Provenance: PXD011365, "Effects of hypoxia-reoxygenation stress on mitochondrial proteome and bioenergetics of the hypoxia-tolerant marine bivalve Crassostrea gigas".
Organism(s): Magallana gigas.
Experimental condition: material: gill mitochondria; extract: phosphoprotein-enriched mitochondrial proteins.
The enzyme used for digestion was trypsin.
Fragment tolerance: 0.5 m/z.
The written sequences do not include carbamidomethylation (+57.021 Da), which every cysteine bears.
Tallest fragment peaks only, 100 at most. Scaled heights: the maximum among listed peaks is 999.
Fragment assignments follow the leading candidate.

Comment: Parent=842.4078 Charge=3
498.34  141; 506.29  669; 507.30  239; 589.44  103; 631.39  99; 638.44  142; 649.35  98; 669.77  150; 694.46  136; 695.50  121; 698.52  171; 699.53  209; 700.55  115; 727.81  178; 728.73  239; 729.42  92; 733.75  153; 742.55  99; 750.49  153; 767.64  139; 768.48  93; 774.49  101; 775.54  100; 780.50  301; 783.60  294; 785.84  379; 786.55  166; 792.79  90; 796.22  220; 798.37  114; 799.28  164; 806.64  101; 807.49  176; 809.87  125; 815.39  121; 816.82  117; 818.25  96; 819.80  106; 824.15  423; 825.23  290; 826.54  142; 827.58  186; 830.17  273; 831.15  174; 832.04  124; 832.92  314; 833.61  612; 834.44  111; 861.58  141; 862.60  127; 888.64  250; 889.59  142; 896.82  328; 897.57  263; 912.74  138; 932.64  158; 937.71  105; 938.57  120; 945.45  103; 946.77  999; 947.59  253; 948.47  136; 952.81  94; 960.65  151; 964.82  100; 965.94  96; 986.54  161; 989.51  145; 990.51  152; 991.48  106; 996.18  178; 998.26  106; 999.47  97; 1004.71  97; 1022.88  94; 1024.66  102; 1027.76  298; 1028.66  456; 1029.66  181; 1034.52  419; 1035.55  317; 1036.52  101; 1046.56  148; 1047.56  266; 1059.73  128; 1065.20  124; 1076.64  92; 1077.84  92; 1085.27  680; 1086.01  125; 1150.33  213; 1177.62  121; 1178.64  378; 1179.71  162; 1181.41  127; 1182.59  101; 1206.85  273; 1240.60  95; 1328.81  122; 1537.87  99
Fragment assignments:
- 669.77: y_11++
- 733.75: y_12++
- 783.60: y_13++
- 832.92: y_14++
- 896.82: y_15++
- 946.77: y_16++
- 1085.27: y_18++
- 785.84: y_19+++
- 1206.85: y_20++
- 816.82: b_14++
- 1024.66: b_17++
Peptide: LGWNYVQVVQSNDEYHDIAFK, probability 0.99
Mods: none
Chemical formula: C116H165N29O35
Precursor mass error: -0.3 ppm
Intensity explained: 20%
Bond coverage: 11 of 20
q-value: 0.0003
Stretches of unproven order: N4-Y5, S11-E14, Y15-D17, I18-K21